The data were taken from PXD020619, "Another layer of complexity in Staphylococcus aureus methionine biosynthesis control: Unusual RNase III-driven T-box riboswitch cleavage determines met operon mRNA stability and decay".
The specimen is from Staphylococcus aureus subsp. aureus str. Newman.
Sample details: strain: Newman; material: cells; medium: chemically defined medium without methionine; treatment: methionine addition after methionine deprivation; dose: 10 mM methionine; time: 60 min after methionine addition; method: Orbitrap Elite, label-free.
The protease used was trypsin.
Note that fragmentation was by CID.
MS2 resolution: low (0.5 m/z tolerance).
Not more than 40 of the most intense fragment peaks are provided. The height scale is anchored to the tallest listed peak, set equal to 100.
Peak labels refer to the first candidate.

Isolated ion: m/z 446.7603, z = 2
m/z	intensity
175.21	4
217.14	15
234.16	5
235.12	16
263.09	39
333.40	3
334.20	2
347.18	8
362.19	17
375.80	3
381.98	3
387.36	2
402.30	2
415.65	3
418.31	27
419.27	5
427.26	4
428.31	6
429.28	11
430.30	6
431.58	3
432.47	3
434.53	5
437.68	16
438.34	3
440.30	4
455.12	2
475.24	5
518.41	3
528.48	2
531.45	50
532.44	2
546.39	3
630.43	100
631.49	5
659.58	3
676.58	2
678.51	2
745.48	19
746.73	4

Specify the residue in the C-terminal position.
Lysine [K].

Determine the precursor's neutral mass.
Computed: 891.506 Da. Method: (m/z − 1.00728) × 2.

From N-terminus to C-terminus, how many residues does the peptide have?
The peptide is 8 residues long.

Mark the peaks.
- 217.14: y2-NH3+
- 234.16: y2+
- 235.12: a2+
- 263.09: b2+
- 347.18: y3+
- 362.19: b3+
- 418.31: y4+
- 419.27: y4+ 13C
- 437.68: p-H2O++
- 475.24: b4+
- 531.45: y5+
- 532.44: y5+ 13C
- 546.39: b5+
- 630.43: y6+
- 745.48: y7+

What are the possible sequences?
{"FDVLALSK": "99%"}